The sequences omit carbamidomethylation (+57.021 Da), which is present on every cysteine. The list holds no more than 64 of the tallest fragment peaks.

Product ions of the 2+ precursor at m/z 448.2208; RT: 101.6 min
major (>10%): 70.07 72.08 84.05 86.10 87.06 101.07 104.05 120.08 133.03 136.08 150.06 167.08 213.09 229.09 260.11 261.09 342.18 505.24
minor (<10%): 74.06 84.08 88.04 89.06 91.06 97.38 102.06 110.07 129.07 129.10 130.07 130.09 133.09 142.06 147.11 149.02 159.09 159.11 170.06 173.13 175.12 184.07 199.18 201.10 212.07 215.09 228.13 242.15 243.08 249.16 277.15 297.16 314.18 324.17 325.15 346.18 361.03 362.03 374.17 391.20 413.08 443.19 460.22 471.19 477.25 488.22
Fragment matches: y1 (150.06), y3 (391.20), b2 (229.09), b3 (342.18), b4 (505.24), y2-H2O (260.11), y2-NH3 (261.09), y3-NH3 (374.17), b2-NH3 (212.07), b3-H2O (324.17), b3-NH3 (325.15), b4-NH3 (488.22), a1 (87.06), a2 (201.10), a3 (314.18), a4 (477.25), int(NL) (228.13), int(LQ) (242.15), int(LY-CO) (249.16), int(LY) (277.15), immonium Q-NH3 (84.05), immonium L/I (86.10), immonium Q (101.07), immonium M (104.05), immonium Y (136.08)
Putative peptide: NNLYLQM (confidence 75%)
Measured neutral mass: 894.427 Da

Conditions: Protease for the digest: trypsin. Measured on Q Exactive HF (HCD).